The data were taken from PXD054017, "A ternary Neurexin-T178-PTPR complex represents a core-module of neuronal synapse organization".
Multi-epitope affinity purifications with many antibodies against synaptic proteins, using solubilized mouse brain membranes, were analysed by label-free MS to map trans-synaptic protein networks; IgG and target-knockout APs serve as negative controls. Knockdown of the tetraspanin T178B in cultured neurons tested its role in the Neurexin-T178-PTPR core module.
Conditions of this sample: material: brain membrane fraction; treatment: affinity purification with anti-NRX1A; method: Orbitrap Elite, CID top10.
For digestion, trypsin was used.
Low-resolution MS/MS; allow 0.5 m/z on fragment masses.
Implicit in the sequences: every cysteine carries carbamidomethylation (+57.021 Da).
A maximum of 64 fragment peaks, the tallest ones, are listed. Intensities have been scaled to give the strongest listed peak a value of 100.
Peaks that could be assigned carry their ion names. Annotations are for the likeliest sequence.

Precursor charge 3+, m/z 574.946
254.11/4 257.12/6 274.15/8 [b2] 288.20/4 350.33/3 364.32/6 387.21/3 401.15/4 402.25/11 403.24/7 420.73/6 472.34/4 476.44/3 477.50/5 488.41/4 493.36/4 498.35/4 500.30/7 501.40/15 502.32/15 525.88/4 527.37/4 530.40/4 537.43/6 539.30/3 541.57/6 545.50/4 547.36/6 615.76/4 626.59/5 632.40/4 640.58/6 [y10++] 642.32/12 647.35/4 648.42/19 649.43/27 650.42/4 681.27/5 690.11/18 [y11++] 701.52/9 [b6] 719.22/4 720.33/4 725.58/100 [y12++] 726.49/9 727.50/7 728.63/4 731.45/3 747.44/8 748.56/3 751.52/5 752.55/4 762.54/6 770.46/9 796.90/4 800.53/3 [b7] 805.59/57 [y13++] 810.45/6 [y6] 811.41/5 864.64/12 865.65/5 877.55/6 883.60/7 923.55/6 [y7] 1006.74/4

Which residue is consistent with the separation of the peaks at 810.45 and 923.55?
Here the gap is 113.10, a match for leucine or isoleucine (L/I) with its residue mass of 113.08.

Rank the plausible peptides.
#1 ICAVQEVIEDCMKK (almost certain)

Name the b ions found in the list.
b2, b6 and b7.

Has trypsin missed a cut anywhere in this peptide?
Cleavage was missed after K13, for a total of 1.

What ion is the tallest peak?
The peak at m/z 725.58 comes from y12++, that is, the last 12 residues (AVQEVIEDCMKK), charge 2+.